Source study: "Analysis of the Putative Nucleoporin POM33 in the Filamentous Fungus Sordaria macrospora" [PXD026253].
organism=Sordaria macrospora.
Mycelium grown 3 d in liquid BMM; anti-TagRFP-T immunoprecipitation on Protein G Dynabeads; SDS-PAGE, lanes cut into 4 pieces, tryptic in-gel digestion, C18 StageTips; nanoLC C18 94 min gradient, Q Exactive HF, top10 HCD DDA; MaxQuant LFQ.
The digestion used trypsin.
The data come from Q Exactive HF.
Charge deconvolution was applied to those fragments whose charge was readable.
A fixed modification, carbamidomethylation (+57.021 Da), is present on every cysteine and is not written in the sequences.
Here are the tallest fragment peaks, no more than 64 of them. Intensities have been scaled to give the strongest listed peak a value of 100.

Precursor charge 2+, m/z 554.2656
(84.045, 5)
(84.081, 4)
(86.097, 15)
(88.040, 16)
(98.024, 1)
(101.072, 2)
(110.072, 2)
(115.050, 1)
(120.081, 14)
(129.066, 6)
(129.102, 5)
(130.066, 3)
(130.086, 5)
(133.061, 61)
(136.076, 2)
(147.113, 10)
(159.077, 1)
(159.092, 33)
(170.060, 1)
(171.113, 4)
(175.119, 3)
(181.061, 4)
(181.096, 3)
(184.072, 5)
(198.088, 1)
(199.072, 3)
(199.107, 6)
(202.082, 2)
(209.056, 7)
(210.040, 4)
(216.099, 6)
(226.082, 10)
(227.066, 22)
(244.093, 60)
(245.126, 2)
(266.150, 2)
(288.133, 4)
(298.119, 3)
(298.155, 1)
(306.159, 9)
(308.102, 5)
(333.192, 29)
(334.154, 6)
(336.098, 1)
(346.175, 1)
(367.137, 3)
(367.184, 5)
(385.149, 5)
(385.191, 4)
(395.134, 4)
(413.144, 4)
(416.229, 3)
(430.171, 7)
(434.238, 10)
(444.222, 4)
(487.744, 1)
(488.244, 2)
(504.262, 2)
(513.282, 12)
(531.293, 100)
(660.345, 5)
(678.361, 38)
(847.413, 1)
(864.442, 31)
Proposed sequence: DQWFPTWK - high, 99%
Modified residues: none
Explained intensity: 75%
Bonds covered: 6 of 7
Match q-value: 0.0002
Identified fragments: 84.045 -> imm. Q-NH3 | 84.081 -> imm. K-NH3 | 88.040 -> a1 | 101.072 -> imm. Q | 120.081 -> imm. F | 129.102 -> y1-H2O | 130.086 -> y1-NH3 | 147.113 -> y1 | 159.092 -> imm. W | 171.113 -> PT-CO internal | 181.096 -> PT-H2O internal | 199.107 -> PT internal | 216.099 -> a2 | 226.082 -> b2-H2O | 227.066 -> b2-NH3 | 244.093 -> b2 | 245.126 -> FP internal | 266.150 -> y4++ | 288.133 -> TW internal | 306.159 -> WF-CO internal | 333.192 -> y2 | 334.154 -> WF internal | 346.175 -> FPT internal | 413.144 -> b3-NH3 | 416.229 -> y3-H2O | 430.171 -> b3 | 434.238 -> y3 | 487.744 -> y7-H2O++ | 488.244 -> y7-NH3++ | 513.282 -> y4-H2O | 531.293 -> y4 | 660.345 -> y5-H2O | 678.361 -> y5 | 847.413 -> y6-NH3 | 864.442 -> y6